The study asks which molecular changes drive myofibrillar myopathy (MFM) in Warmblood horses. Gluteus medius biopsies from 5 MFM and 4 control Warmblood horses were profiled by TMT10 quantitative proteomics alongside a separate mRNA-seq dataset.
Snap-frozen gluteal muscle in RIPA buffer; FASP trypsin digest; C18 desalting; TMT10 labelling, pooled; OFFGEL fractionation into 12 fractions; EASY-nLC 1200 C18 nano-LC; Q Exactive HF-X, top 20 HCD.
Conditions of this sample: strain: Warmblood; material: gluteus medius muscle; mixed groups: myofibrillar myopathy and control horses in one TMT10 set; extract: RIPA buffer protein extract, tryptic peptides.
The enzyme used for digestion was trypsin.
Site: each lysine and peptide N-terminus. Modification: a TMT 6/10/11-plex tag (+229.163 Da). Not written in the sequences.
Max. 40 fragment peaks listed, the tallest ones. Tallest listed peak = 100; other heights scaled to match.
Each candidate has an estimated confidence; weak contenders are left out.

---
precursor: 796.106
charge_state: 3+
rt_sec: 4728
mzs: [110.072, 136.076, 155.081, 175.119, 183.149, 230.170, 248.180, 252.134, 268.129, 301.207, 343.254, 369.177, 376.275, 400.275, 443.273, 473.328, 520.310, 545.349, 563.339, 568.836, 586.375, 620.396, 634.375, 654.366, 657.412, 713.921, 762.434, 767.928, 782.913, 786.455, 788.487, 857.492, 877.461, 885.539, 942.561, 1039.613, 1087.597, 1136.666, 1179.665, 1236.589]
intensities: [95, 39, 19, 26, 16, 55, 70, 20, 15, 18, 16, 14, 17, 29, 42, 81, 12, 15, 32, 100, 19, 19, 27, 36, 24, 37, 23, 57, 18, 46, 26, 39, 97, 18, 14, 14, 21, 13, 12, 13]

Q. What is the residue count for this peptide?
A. 18 residues.

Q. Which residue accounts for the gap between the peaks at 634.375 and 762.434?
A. Here the gap is 128.059, a match for glutamine (Q) with its residue mass of 128.059.

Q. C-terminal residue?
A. Lysine, symbol K.

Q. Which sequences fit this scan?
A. AVYAQDPLYPPGPPAFPK [0.99]

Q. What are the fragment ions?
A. 376.28 y1 +K | 473.33 y2 +P | 620.40 y3 +F | 788.49 y5 +PA | 885.54 y6 +P | 443.27 y6^2 | 942.56 y7 +G | 1039.61 y8 +P | 520.31 y8^2 | 1136.67 y9 +P | 568.84 y9^2 | 301.21 b1 +A | 400.28 b2 +V | 563.34 b3 +Y | 634.38 b4 +A | 762.43 b5 +Q | 877.46 b6 +D | 1087.60 b8 +PL | 155.08 int PG | 252.13 int PPG | 136.08 imm(Y) | 230.17 whole tag

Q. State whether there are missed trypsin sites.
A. No, none.